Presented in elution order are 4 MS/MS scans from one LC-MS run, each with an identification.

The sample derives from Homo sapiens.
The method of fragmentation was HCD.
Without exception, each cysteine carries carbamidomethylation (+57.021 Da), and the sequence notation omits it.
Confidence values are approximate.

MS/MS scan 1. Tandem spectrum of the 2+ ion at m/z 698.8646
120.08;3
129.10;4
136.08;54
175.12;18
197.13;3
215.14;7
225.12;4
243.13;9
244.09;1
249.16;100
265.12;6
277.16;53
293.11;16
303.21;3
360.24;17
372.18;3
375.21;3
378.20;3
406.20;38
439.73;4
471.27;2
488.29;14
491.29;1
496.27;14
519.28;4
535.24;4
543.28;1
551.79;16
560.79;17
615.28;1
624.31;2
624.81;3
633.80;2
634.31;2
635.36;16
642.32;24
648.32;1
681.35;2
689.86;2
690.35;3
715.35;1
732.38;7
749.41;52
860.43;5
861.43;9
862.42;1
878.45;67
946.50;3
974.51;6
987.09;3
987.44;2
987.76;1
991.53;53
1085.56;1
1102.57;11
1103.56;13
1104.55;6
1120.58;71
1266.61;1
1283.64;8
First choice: LYELENFQGKR
P(correct): 99%
Modifications: none
Calculated mass: 1395.7147 Da
Protein match: Beta-crystallin B3 (CRYBB3, P26998)
Location: 28-38
Peak assignments: immonium F = 120.08 | immonium Y = 136.08 | y1 = 175.12 | internal EL-CO = 215.14 | internal EL-H2O = 225.12 | internal EL = 243.13 | internal EN = 244.09 | a2 = 249.16 | internal YE-CO = 265.12 | b2 = 277.16 | internal YE = 293.11 | y2 = 303.21 | y3 = 360.24 | internal ELE = 372.18 | y6++ = 375.21 | a3 = 378.20 | b3 = 406.20 | y7++ = 439.73 | y4-NH3 = 471.27 | y4 = 488.29 | a4 = 491.29 | y8++ = 496.27 | b4 = 519.28 | internal YELE = 535.24 | y9-H2O++ = 551.79 | y9++ = 560.79 | y5 = 635.36 | y10++ = 642.32 | b5 = 648.32 | p-H2O++ = 689.86 | p-NH3++ = 690.35 | y6-NH3 = 732.38 | y6 = 749.41 | y7-H2O = 860.43 | y7-NH3 = 861.43 | y7 = 878.45 | y8-NH3 = 974.51 | y8 = 991.53 | y9-H2O = 1102.57 | y9-NH3 = 1103.56 | y9 = 1120.58 | y10-NH3 = 1266.61 | y10 = 1283.64

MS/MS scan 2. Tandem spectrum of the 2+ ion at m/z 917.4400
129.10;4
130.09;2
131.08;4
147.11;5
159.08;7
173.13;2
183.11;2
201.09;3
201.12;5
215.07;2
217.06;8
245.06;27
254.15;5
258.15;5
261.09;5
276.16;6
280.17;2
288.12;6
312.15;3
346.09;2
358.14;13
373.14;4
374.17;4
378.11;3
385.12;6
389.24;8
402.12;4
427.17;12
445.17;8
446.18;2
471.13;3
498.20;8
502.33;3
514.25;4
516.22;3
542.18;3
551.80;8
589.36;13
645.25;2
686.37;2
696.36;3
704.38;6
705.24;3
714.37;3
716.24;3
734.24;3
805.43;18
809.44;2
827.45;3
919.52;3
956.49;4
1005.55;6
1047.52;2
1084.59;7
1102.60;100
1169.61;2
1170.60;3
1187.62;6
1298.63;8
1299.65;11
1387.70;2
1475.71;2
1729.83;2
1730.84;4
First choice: [Acetyl]-ELSAECPSLTDSLLEK
P(correct): 99%
Modifications: acetylation on the N-terminus
Calculated mass: 1832.8714 Da
Protein match: Beta-crystallin B3 (CRYBB3, P26998)
Location: 40-55
Peak assignments: y1-H2O = 129.10 | y1-NH3 = 130.09 | internal SA-CO = 131.08 | y1 = 147.11 | internal SA = 159.08 | internal LS-CO = 173.13 | internal LS-H2O = 183.11 | internal AE = 201.09 | internal LS = 201.12 | y2-H2O = 258.15 | y2 = 276.16 | internal SAE = 288.12 | y3 = 389.24 | y4 = 502.33 | internal PSLTD = 514.25 | y10++ = 551.80 | y5 = 589.36 | y6-H2O = 686.37 | y6 = 704.38 | y7 = 805.43 | y9 = 1005.55 | y10-H2O = 1084.59 | y10 = 1102.60

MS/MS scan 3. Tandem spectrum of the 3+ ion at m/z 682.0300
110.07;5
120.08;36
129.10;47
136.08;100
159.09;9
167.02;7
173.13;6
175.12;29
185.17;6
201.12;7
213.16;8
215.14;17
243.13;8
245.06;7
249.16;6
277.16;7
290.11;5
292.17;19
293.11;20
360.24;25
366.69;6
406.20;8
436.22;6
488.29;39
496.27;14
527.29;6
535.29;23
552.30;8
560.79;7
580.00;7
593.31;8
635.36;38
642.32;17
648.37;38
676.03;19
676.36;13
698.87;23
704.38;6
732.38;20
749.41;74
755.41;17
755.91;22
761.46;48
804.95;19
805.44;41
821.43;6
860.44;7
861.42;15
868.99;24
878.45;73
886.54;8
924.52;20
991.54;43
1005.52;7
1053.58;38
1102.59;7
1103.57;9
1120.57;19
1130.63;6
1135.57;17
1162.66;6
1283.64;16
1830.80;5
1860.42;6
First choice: GSYKVILYELENFQGKR
P(correct): 90%
Modifications: none
Calculated mass: 2043.0789 Da
Protein match: Beta-crystallin B3 (CRYBB3, P26998)
Location: 22-38
Peak assignments: immonium F = 120.08 | immonium Y = 136.08 | y1 = 175.12 | internal VI-CO = 185.17 | internal VI = 213.16 | internal EL-CO = 215.14 | internal EL = 243.13 | internal LY-CO = 249.16 | internal LY = 277.16 | b3-H2O = 290.11 | internal YK = 292.17 | internal YE = 293.11 | y3 = 360.24 | y6-NH3++ = 366.69 | internal LYE = 406.20 | b4 = 436.22 | y4 = 488.29 | y8++ = 496.27 | b9++ = 527.29 | b5 = 535.29 | y9++ = 560.79 | y5 = 635.36 | y10++ = 642.32 | b6 = 648.37 | p-H2O+++ = 676.03 | p-NH3+++ = 676.36 | y11++ = 698.87 | y6-NH3 = 732.38 | y6 = 749.41 | y12++ = 755.41 | y12++ isotope = 755.91 | b7 = 761.46 | y13++ = 804.95 | y7-H2O = 860.44 | y7-NH3 = 861.42 | y14++ = 868.99 | y7 = 878.45 | b8 = 924.52 | y8 = 991.54 | b9 = 1053.58 | y9 = 1120.57 | y10 = 1283.64

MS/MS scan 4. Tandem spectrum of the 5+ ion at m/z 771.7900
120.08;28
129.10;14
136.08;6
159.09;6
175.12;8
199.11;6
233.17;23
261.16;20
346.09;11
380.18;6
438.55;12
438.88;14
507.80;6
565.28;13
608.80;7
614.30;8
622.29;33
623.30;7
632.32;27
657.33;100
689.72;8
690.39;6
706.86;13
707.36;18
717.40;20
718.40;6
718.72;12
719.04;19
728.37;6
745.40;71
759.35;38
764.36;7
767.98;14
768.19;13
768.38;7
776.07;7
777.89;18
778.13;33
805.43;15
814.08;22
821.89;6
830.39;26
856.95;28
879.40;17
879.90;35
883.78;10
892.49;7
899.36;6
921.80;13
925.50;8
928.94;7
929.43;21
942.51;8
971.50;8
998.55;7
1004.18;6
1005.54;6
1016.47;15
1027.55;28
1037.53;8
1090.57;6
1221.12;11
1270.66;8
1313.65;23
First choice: KLHLFENPAFSGRKMEIVDDDVPSLWAHGFQDR
P(correct): 90%
Modifications: none
Calculated mass: 3853.8999 Da
Protein match: Beta-crystallin B3 (CRYBB3, P26998)
Location: 115-147
Peak assignments: immonium F = 120.08 | immonium W = 159.09 | y1 = 175.12 | internal DDD = 346.09 | y6++ = 380.18 | y11+++ = 438.55 | y11+++ isotope = 438.88 | y4 = 565.28 | y10++ = 608.80 | y5 = 622.29 | y11++ = 657.33 | y12++ = 706.86 | y12++ isotope = 707.36 | y6 = 759.35 | y13++ = 764.36 | p-H2O^5 = 768.19 | p-NH3^5 = 768.38 | y14++ = 821.89 | y7 = 830.39 | y15++ = 879.40 | y16++ = 928.94 | y8 = 1016.47 | y11 = 1313.65